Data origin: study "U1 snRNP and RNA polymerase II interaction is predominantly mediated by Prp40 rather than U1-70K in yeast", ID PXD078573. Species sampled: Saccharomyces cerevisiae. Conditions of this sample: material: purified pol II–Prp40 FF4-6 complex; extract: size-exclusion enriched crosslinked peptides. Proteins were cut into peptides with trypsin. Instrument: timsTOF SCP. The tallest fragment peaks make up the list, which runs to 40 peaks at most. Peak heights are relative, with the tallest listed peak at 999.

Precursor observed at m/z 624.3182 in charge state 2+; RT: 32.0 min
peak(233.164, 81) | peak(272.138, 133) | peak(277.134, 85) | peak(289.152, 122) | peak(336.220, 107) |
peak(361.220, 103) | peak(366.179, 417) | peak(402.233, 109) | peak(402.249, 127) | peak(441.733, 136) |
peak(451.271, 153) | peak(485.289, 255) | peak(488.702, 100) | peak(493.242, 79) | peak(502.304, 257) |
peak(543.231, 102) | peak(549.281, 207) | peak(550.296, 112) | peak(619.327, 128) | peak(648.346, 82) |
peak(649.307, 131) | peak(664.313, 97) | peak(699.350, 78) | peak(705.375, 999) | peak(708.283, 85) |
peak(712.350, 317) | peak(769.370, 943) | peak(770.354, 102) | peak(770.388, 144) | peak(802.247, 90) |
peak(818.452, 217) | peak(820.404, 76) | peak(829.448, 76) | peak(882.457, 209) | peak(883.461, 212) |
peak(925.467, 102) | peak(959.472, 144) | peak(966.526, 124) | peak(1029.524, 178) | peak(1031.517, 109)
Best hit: AFFLGYM(+15.99)INR
Posterior probability: 0.99
Precursor error: +4.0 ppm | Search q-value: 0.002 | Taxon: Saccharomyces cerevisiae | Precursor neutral mass: 1246.622 Da | Residues the ladder does not order: A1-F2, N9-R10
Peak labels: 272.138 [y2-NH3+], 366.179 [b3+], 402.249 [y3+], 441.733 [y7++], 485.289 [y4-CH4SO+], 549.281 [y4+], 648.346 [y5-CH4SO+], 699.350 [b6+], 705.375 [y6-CH4SO+], 712.350 [y5+], 769.370 [y6+], 818.452 [y7-CH4SO+], 882.457 [y7+], 883.461 [y7+ 13C], 959.472 [b8+], 1029.524 [y8+]